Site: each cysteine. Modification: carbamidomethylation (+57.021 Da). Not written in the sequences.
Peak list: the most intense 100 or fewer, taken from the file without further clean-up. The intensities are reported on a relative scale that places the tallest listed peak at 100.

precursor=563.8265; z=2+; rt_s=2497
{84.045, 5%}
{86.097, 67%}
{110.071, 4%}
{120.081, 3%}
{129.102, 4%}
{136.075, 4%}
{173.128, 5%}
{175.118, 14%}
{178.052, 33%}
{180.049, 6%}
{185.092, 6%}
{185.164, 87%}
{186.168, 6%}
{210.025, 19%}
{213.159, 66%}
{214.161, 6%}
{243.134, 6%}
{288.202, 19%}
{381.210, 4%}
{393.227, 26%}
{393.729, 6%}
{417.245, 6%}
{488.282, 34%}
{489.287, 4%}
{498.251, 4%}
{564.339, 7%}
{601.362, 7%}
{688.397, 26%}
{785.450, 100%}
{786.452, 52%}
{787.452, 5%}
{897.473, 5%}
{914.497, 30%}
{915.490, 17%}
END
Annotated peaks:
175.118	y1+
288.202	y2+
417.245	y3+
488.282	y4+
601.362	y5+
688.397	y6+
785.450	y7+
393.227	y7++
914.497	y8+
213.159	b2+
897.473	y8-NH3+
185.164	a2+
185.092	internal-PS
243.134	internal-LE
498.251	internal-PSIAE
84.045	Imm-E-H2O
86.097	Imm-L/I
186.168	a2+ M+1
214.161	b2+ M+1
393.729	y7++ M+1
489.287	y4+ M+1
786.452	y7+ M+1
787.452	y7+ M+2
Peptide candidates:
1) VLEPSIAELR - very high, 99%
PTMs: none; Molecular formula: C50H87N13O16; Monoisotopic mass: 1125.6394 Da; Mass error: -0.8 ppm; Intensity explained: 85%; Cleavages seen: 8 of 9; Source protein: Methionine synthase (metH, A0A9R0UAI1); Species: Amycolatopsis mediterranei; Observed mass: 1125.638 Da; Order taken from the database: V1-L2

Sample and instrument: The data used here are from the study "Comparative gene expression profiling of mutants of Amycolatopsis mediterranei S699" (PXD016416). Organism(s): Amycolatopsis mediterranei S699. Proteome profiling compares wild type Amycolatopsis mediterranei S699 with the mutant DCO#34, which produces 24-desmethylrifamycin B, at 42 h and 96 h of growth to study how rifamycin and its analog are made. A strain that does not produce the analog serves as negative control. Conditions of this sample: material: cells. Proteins were subjected to digestion with trypsin. The peptides were measured on Q Exactive.